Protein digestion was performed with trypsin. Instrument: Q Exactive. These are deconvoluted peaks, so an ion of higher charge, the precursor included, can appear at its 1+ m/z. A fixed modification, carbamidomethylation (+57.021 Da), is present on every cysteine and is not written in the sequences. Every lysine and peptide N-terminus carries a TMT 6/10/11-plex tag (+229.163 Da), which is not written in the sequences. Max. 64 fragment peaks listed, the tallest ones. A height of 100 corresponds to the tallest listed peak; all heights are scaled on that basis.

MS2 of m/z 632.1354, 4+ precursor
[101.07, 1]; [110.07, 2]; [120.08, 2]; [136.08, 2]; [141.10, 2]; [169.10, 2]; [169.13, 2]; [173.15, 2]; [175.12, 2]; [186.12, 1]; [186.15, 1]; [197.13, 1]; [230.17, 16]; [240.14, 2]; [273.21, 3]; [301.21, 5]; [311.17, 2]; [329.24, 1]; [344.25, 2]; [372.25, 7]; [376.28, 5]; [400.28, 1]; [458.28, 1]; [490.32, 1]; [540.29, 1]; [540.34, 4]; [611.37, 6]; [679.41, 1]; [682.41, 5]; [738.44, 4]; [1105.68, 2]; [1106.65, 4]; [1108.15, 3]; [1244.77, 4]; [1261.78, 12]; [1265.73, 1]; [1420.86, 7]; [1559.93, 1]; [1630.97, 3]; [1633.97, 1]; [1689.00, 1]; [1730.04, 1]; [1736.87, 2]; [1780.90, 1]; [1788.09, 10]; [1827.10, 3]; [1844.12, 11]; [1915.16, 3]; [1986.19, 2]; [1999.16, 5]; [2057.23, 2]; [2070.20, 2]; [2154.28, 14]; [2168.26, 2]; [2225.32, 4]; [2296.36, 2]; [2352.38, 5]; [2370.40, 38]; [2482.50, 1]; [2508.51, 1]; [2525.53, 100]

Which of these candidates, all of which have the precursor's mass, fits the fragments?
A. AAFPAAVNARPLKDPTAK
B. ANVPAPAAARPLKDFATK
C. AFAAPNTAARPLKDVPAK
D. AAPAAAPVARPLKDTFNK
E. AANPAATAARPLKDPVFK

Final answer: D, AAPAAAPVARPLKDTFNK. Matching b and y ions: 5 for A, 7 for B, 3 for C, 18 for D and 5 for E.

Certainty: very strong
Fragment ions:
376.28 → y1 +K
490.32 → y2 +N
738.44 → y4 +TF
1420.86 → y8
1844.12 → y12
1915.16 → y13 +A
1986.19 → y14 +A
2057.23 → y15 +A
2154.28 → y16 +P
2225.32 → y17 +A
301.21 → b1 +A
372.25 → b2 +A
540.34 → b4 +PA
611.37 → b5 +A
682.41 → b6 +A
1105.68 → b10
1788.09 → b14
679.41 → b16^3 +TF
1559.93 → y9-NH3
1630.97 → y10-NH3
1730.04 → y11-NH3
1827.10 → y12-NH3
273.21 → a1
344.25 → a2
2525.53 → precursor
240.14 → int(APA)
311.17 → int(APAA)
120.08 → imm. F
230.17 → intact tag